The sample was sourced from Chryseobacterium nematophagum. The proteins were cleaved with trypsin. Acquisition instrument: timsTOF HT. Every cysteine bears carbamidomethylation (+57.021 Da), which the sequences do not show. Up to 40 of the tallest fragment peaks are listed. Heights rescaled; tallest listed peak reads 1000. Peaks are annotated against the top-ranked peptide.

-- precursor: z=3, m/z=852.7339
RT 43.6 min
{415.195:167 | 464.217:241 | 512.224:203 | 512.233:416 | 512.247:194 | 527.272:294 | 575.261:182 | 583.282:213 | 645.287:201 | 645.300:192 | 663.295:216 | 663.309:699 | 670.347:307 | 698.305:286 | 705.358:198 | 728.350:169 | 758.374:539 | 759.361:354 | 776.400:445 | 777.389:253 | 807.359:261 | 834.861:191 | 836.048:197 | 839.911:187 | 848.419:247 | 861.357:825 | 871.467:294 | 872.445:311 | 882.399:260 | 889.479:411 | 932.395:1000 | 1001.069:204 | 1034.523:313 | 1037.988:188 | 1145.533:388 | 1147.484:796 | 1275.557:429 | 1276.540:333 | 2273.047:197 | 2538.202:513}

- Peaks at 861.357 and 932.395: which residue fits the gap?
  The spacing comes out at 71.038. That corresponds to alanine (A), residue mass 71.037.

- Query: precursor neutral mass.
  It comes to 2555.180 Da, via (m/z − 1.00728) × 3.

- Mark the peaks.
  internal NTQA: 415.195
b4+: 464.217
y4+: 512.233
y5+: 583.282
b6-H2O+: 645.300
b6+: 663.309
y6+: 698.305
b7-H2O+: 758.374
b7-NH3+: 759.361
b7+: 776.400
y7+: 861.357
b8-H2O+: 871.467
b8-NH3+: 872.445
y16-NH3++: 882.399
b8+: 889.479
y8+: 932.395
b9-H2O+: 1034.523
y19-H2O++: 1037.988
y21-H2O++: 1145.533
y10+: 1147.484
y12+: 1275.557

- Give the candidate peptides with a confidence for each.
  TFNTQAIIYTQGASQAYDAYDSK
Reliability: very strong

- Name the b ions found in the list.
  b4, b6, b7 and b8.